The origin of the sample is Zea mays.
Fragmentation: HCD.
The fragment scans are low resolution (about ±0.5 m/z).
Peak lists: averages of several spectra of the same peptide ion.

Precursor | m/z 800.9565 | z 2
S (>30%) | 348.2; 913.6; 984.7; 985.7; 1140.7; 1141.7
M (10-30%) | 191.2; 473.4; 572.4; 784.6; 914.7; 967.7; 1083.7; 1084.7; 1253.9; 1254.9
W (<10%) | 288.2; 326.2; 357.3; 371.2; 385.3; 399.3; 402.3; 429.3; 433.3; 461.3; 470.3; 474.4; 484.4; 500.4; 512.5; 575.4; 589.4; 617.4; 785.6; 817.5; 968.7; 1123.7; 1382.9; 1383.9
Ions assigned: 288.2 is y2, 473.4 is y4, 572.4 is y5, 784.6 is y7, 913.6 is y8, 984.7 is y9, 1083.7 is y10, 1140.7 is y11, 1253.9 is y12, 1382.9 is y13, 348.2 is b3, 461.3 is b4, 617.4 is b6, 817.5 is b8, 967.7 is y9-NH3, 1123.7 is y11-NH3, 500.4 is b5-H2O, 191.2 is a2, 433.3 is a4, 589.4 is a6, 474.4 is y4 isotope, 785.6 is y7 isotope, 914.7 is y8 isotope, 968.7 is y9-NH3 isotope, 985.7 is y9 isotope, 1084.7 is y10 isotope, 1141.7 is y11 isotope, 1254.9 is y12 isotope, 1383.9 is y13 isotope
Top candidate: FAEIGVAEVLVNALR (0.98)
Modified residues: none; Chemical formula: C73H121N19O21; Bond coverage: 10 of 14; Residues whose order the peaks leave open: F1-A2, V9-L10, N12-A13, L14-R15